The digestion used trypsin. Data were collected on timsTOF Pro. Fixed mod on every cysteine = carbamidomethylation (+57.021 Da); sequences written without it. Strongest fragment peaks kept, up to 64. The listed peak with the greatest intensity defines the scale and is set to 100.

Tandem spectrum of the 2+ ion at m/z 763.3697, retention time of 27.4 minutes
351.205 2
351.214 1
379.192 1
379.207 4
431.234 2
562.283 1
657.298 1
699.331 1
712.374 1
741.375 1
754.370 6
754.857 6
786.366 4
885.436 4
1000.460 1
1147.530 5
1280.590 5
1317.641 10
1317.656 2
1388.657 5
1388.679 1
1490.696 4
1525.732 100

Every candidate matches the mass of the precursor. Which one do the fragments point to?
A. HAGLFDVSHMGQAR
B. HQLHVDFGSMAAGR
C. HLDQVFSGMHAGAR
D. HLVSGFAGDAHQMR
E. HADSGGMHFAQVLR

Answer: A, HAGLFDVSHMGQAR. The number of matched b and y ions is 11 for A, 3 for B, 4 for C, 2 for D and 2 for E.

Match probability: 0.99
Fragment matches: 431.234 [y4] | 562.283 [y5] | 699.331 [y6] | 786.366 [y7] | 885.436 [y8] | 1000.460 [y9] | 1147.530 [y10] | 1317.641 [y12] | 1388.679 [y13] | 379.207 [b4] | 1280.590 [b12] | 351.214 [a4] | 754.370 [prec-H2O^2+] | 754.857 [prec-NH3^2+] | 1525.732 [prec]